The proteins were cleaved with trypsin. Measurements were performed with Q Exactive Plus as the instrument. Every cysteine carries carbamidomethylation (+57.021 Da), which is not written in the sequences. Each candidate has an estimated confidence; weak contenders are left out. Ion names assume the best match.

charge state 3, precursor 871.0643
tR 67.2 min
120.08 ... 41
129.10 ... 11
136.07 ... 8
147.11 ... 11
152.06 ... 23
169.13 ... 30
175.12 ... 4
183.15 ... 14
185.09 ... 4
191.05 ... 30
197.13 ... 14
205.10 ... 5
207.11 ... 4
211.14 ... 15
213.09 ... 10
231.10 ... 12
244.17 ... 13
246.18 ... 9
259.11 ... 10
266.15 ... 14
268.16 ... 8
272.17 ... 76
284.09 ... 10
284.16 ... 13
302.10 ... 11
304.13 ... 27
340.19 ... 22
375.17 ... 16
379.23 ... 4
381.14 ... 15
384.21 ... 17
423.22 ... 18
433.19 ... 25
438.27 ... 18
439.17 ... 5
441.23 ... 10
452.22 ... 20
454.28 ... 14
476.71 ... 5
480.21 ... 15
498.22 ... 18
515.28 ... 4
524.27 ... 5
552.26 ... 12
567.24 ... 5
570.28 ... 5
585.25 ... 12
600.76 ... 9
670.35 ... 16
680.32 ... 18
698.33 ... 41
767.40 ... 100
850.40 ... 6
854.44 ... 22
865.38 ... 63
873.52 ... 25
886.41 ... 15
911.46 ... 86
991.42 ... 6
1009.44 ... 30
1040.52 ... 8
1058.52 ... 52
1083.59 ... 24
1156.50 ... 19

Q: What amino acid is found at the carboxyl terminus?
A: Arginine, written R.

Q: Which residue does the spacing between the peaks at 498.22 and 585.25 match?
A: A gap of 87.03 fits serine (S), residue mass 87.03.

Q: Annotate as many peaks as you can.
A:
y7-H3PO4+: 767.40
y9-H3PO4+: 911.46
y2+: 272.17
y7+: 865.38
y10-H3PO4+: 1058.52
imm. F: 120.08
b7+: 698.33
internal PV-CO: 169.13
y9+: 1009.44
y7++: 433.19
internal PLE: 340.19
y8-H3PO4+: 854.44
y10+: 1156.50
b5+: 498.22
b7-H2O+: 680.32
y7-H3PO4++: 384.21
y6-H3PO4+: 670.35
internal PL: 211.14
b4-H2O+: 381.14
b5-H2O+: 480.21
b9+: 886.41
internal PV: 197.13
y4-H3PO4+: 454.28
internal PL-CO: 183.15
internal PVS-H2O: 266.15
internal PVS: 284.16
b6+: 585.25
internal ET: 231.10
b3+: 302.10
internal DP: 213.09
internal TPLE: 441.23
b3-H2O+: 284.09
y9-H2O+: 991.42
y8++: 476.71
internal PLETE: 570.28
b6-H2O+: 567.24
y3+: 439.17
internal FG: 205.10
y1+: 175.12
internal SP: 185.09

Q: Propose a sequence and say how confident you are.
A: {"EGDPVSLSTPLETEFGSPSELS[+79.9663]PR": "99%"}

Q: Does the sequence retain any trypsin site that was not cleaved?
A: No site was missed.

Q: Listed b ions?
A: b3, b5, b6, b7 and b9.

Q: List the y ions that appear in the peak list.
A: y1, y2, y3, y7, y8, y9 and y10.